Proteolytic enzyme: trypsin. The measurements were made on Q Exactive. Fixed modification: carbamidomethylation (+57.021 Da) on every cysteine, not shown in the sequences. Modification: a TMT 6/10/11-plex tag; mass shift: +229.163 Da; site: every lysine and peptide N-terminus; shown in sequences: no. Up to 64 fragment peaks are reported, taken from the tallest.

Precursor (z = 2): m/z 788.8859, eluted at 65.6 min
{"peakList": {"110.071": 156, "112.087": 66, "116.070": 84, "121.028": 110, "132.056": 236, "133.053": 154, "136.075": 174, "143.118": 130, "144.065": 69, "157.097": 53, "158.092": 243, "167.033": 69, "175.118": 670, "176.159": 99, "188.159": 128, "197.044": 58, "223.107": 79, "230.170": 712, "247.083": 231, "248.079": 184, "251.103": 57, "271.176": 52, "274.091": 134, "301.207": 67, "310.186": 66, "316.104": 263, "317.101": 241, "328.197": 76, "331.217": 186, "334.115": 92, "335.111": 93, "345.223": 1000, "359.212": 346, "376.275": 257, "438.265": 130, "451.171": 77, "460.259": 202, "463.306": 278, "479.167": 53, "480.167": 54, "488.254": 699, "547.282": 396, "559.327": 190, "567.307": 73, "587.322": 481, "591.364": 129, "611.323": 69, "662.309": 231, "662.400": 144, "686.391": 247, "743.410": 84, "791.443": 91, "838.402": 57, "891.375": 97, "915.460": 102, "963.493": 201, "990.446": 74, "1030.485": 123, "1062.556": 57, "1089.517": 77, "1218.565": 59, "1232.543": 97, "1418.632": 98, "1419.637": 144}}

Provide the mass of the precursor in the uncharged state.
1575.757 Da; that is (m/z − 1.00728) times 2.

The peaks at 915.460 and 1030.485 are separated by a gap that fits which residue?
They sit 115.025 apart, and that matches aspartate (D) (residue mass 115.027).

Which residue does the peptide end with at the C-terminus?
Arginine (R).

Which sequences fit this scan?
1. EEVVGGDDSDGLR, 99%

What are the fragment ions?
y1 175.118, y3 345.223, y5 547.282, y6 662.309, y9 891.375, y10 990.446, y11 1089.517, y12 1218.565, b1 359.212, b2 488.254, b3 587.322, b4 686.391, b5 743.410, b7 915.460, b8 1030.485, b10 1232.543, y1-NH3 158.092, y2-NH3 271.176, y3-NH3 328.197, a1 331.217, a3 559.327, internal VG 157.097, imm. R-NH3 112.087, intact tag 230.170

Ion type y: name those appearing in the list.
y1, y3, y5, y6, y9, y10, y11 and y12.

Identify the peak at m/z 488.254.
The ion at m/z 488.254 is b2, corresponding to the first 2 residues (EE), charge 1+.